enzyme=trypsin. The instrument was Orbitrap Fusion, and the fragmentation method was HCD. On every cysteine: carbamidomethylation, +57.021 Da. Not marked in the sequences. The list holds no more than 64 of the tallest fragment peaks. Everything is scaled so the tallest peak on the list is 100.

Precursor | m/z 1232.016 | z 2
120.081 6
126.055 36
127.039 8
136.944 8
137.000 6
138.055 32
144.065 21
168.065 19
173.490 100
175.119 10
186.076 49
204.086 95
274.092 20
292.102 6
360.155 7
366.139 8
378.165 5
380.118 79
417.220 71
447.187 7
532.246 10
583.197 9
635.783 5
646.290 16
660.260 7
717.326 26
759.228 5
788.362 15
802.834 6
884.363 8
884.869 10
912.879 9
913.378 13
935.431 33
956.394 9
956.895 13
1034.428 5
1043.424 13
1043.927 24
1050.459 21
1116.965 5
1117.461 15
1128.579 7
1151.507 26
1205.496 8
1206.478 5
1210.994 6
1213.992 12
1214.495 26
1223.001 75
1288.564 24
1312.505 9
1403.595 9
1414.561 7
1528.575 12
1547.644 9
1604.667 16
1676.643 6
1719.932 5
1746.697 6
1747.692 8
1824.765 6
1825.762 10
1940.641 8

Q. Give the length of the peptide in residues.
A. Its length is 24 residues.

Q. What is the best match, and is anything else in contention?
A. ETFSSSGYGGSDHTDFAANDGGQR
ID confidence: almost certain, 99%
Next best: none

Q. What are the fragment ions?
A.
120.081,Imm-F
175.119,y1
360.155,b3-H2O
378.165,b3
417.220,y4
447.187,b4-H2O
532.246,y5
635.783,y12-H2O++
646.290,y6
717.326,y7
788.362,y8
802.834,y16++
884.363,y17++
884.869,y17++ isotope
912.879,y18++
913.378,y18++ isotope
935.431,y9
956.394,y19++
956.895,y19++ isotope
1034.428,y21-H2O++
1043.424,y21++
1043.927,y21++ isotope
1050.459,y10
1116.965,y22++
1151.507,y11
1223.001,precursor-H2O++
1288.564,y12
1312.505,b13
1403.595,y13
1528.575,b15
1547.644,y15
1604.667,y16
1746.697,b17
1747.692,b17 isotope
1824.765,y18
1825.762,y18 isotope

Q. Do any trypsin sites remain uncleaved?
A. No missed sites.

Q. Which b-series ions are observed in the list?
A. b3, b13, b15 and b17.

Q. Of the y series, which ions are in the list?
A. y1, y4, y5, y6, y7, y8, y9, y10, y11, y12, y13, y15, y16, y17, y18, y19, y21 and y22.